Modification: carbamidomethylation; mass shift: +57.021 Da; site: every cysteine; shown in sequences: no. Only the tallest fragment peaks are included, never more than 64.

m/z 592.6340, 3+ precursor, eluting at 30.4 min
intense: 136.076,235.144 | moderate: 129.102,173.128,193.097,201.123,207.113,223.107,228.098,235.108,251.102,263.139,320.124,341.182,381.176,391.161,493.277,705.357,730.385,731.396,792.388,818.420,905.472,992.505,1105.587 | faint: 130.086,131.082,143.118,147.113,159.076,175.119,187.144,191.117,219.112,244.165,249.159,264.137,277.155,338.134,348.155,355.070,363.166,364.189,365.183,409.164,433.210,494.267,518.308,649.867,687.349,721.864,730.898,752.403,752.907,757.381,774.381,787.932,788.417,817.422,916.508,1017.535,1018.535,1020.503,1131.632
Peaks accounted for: 147.113 -> y1 +K; 365.183 -> y2 +W[+31.9898]; 493.277 -> y3 +K; 705.357 -> y5 +PD; 792.388 -> y6 +S; 905.472 -> y7 +L; 992.505 -> y8 +S; 1105.587 -> y9 +L; 721.864 -> y12++ +SSY; 757.381 -> y13++ +A; 263.139 -> b2 +YV; 129.102 -> y1-H2O; 130.086 -> y1-NH3; 348.155 -> y2-NH3; 687.349 -> y5-H2O; 774.381 -> y6-H2O; 235.144 -> a2; 131.082 -> int. AS-CO; 159.076 -> int. AS; 173.128 -> int. LS-CO; 201.123 -> int. LS; 223.107 -> int. SY-CO; 249.159 -> int. YL-CO; 251.102 -> int. SY; 277.155 -> int. YL; 320.124 -> int. SSY-H2O; 338.134 -> int. SSY; 341.182 -> int. PDK; 364.189 -> int. SYL; 136.076 -> immonium Y
Proposed peptides:
- YVASSYLSLSPDKW[+31.9898]K, probability 0.90
Theoretical neutral mass: 1774.8778 Da | Mass error: +1.4 ppm | Backbone bonds with an ion: 10 of 14 | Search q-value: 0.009 | Order not shown by the fragments: Y1-V2, S4-Y6, P11-D12

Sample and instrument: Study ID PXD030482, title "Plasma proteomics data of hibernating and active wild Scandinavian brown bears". Material from Ursus arctos arctos was analysed. Plasma proteomics of wild subadult Scandinavian brown bears sampled during hibernation (winter) and in the active state (summer). Paired winter and summer samples from the same bears allow identification of proteins linked to hibernation physiology. The sample: material: blood plasma (EDTA); extract: 50K MWCO filter permeate. The enzyme used for digestion was trypsin. MS2 spectra: HCD, acquired on Q Exactive HF.